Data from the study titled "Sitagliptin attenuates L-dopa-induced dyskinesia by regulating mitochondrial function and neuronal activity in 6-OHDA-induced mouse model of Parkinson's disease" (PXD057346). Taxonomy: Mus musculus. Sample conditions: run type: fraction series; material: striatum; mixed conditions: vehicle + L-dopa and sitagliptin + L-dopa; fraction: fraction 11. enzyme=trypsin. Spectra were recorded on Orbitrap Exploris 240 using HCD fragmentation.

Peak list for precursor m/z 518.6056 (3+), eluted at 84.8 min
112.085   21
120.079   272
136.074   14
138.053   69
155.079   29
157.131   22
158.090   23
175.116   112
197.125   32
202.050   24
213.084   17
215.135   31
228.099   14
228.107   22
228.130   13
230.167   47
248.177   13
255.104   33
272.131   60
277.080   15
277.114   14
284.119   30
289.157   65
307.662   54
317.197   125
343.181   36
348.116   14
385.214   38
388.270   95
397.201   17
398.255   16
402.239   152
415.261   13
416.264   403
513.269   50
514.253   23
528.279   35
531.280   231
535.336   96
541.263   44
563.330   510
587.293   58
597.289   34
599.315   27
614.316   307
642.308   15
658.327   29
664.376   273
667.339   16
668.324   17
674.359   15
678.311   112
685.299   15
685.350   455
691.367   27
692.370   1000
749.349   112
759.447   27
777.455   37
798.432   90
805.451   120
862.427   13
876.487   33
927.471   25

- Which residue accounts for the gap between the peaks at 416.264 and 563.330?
  The interval measures 147.066 and matches phenylalanine (F), residue mass 147.068.

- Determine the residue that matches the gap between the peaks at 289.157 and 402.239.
  Gap of 113.082 observed, consistent with residue mass 113.084 for leucine or isoleucine (L/I).

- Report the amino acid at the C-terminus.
  R = arginine.

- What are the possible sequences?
  [TMT6plex]-SVFEIAM[Oxidation]ELNR
Assignment confidence: secure

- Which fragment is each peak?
  692.370,b4
563.330,b3
685.350,y6-CH4SO
416.264,b2
614.316,y5-CH4SO
664.376,a4
120.079,F immonium
531.280,y4
402.239,y3
317.197,b1
805.451,b5
678.311,y5
749.349,y6
175.116,y1
535.336,a3
388.270,a2
798.432,y7-CH4SO
289.157,y2
272.131,y2-NH3
513.269,y4-H2O
230.167,intact tag
385.214,y3-NH3
777.455,a5
876.487,b6
927.471,y8-CH4SO
158.090,y1-NH3
514.253,y4-NH3
112.085,R-NH3 immonium
398.255,b2-H2O
674.359,b4-H2O
277.080,internal M[Oxidation]E
348.116,internal AM[Oxidation]E
277.114,internal FE
862.427,y7
228.130,internal LN

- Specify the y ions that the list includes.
  y1, y2, y3, y4, y5, y6 and y7.

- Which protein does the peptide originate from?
  Lipoamide acyltransferase component of branched-chain alpha-keto acid dehydrogenase complex, mitochondrial (Dbt, P53395), residues 366 to 376.

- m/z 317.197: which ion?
  Peak m/z 317.197 -> b1: the first residue (S), charge 1+.

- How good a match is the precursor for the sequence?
  The computed m/z is 518.6113; the error is therefore -11.1 ppm.